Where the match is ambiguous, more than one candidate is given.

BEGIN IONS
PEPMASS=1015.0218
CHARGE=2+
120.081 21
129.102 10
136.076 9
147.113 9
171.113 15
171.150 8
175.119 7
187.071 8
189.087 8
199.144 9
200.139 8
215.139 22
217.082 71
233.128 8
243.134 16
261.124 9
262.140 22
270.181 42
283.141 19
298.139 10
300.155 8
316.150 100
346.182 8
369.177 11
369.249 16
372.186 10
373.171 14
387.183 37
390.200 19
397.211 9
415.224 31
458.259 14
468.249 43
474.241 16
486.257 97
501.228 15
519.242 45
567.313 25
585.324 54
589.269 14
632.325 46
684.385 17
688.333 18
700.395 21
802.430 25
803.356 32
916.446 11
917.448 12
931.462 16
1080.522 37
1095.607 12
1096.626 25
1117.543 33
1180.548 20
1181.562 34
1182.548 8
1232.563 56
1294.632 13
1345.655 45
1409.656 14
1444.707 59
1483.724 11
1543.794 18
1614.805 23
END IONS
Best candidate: SEVVAVVLDGEEGIIEQDK (confident, 99%)
Modifications: none
Calculated mass: 2028.0263 Da
Precursor error: +1.4 ppm
Matched intensity: 71%
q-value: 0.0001
Source protein: GTPase Der (der, P50743)
Location: 258-276
Protein's organism: Bacillus subtilis
Neutral mass: 2028.029 Da
Annotation:
316.150  b(3)+
486.257  b(5)+
217.082  b(2)+
1444.707  y(13)+
1232.563  y(11)+
585.324  b(6)+
632.325  y(5)+
1345.655  y(12)+
519.242  y(4)+
468.249  b(5)-H2O+
270.181  int VVA
1117.543  y(10)+
415.224  b(4)+
802.430  y(7)+
567.313  b(6)-H2O+
1614.805  y(15)+
215.139  int IE-CO
262.140  y(2)+
390.200  y(3)+
1543.794  y(14)+
684.385  b(7)+
931.462  y(8)+
243.134  int IE
369.249  int VVAV
501.228  y(4)-H2O+
171.113  int VA
458.259  a(5)+
373.171  y(3)-NH3+
298.139  b(3)-H2O+
372.186  y(3)-H2O+
129.102  y(1)-H2O+
199.144  int VV
147.113  y(1)+
397.211  b(4)-H2O+
300.155  int EGI
187.071  int GE
171.150  int VV-CO
189.087  a(2)+

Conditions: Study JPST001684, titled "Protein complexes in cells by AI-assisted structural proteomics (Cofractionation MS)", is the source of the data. Species of origin: Bacillus subtilis subsp. subtilis str. 168. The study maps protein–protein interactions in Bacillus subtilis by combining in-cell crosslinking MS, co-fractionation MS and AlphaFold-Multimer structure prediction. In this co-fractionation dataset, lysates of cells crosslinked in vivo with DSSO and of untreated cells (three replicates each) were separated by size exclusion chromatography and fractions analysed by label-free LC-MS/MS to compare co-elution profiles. Sample conditions: strain: 168. The proteins underwent trypsin digestion. Tandem mass spectra were obtained on Q Exactive.